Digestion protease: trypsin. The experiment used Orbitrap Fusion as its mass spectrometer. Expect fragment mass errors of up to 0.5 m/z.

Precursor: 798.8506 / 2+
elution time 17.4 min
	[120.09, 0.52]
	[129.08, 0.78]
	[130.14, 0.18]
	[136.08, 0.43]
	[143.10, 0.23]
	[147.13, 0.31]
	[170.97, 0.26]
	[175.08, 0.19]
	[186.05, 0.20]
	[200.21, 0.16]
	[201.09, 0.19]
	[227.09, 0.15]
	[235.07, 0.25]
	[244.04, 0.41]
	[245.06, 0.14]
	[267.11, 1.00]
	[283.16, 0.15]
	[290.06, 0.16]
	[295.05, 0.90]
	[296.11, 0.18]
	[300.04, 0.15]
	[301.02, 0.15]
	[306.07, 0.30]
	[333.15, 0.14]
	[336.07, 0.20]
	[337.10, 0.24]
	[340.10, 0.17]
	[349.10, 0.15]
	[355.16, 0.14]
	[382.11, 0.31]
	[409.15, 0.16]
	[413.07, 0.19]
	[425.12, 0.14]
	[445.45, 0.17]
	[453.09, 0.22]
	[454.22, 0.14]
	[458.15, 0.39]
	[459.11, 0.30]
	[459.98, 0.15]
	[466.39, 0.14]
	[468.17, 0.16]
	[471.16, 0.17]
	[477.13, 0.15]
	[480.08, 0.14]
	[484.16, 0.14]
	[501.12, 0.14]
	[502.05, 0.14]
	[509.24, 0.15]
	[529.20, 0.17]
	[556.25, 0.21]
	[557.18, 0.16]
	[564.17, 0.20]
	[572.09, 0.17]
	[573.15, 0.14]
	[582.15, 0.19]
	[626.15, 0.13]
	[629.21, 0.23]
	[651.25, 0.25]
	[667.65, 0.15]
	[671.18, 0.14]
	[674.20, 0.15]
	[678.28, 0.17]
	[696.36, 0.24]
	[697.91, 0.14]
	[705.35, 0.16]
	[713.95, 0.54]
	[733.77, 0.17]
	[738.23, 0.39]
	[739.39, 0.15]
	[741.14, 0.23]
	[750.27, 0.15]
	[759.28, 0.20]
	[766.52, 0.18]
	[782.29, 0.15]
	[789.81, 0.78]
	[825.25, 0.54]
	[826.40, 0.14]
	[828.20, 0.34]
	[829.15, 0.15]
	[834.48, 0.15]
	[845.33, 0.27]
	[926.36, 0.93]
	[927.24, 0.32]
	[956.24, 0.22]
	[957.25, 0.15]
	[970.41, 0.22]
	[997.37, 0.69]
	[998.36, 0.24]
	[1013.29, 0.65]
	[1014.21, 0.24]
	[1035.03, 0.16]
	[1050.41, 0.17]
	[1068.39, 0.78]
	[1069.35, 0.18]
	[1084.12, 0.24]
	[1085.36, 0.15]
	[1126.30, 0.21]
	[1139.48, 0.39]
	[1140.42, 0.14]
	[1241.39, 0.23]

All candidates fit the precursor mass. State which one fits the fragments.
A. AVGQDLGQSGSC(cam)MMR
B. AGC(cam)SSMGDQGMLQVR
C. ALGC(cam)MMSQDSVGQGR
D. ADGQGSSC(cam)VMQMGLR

Answer: A (AVGQDLGQSGSC(cam)MMR).

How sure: 99%
Peak assignments: 789.81 prec-H2O²⁺ | 1013.29 y(9) | 713.95 y(13)²⁺ | 828.20 y(7) | 306.07 y(2) | 170.97 b(2) | 1014.21 y(9)+i | 143.10 a(2) | 1241.39 y(11) | 741.14 y(6) | 956.24 y(8) | 453.09 b(5)-H2O | 1126.30 y(10) | 556.25 a(6) | 175.08 y(1) | 471.16 b(5) | 829.15 y(7)+i | 957.25 y(8)+i